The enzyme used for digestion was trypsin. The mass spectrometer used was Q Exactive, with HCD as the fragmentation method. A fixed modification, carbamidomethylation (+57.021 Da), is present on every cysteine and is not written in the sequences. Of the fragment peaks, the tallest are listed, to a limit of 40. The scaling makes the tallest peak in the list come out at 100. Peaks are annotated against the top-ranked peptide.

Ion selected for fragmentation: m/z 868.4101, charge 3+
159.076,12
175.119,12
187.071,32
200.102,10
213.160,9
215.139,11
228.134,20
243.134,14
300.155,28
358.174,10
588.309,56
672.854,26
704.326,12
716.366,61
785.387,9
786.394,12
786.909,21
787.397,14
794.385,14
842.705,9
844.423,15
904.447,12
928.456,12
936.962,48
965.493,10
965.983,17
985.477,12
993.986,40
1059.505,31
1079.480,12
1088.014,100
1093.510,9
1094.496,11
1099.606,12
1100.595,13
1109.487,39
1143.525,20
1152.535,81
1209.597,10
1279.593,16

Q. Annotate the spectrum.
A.
175.119	y1 +R
704.326	y6
904.447	y8 +TV
672.854	y12 2+
786.909	y14 2+ +LD
844.423	y15 2+ +D
936.962	y17 2+ +GQ
993.986	y18 2+ +N
1059.505	y19 2+ +M
1088.014	y20 2+ +G
1152.535	y21 2+ +E
187.071	b2 +DA
300.155	b3 +I
785.387	y7-H2O
928.456	y17-NH3 2+
985.477	y18-NH3 2+
1143.525	y21-H2O 2+
159.076	a2
200.102	int AQ
215.139	int IT
228.134	int NI
243.134	int IE

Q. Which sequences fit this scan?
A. DAIEGMNGQDLDGRNITVNEAQSR
Match confidence: firm
Close rivals: nothing close

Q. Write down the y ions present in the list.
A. y1, y6, y8, y12, y14, y15, y17, y18, y19, y20 and y21.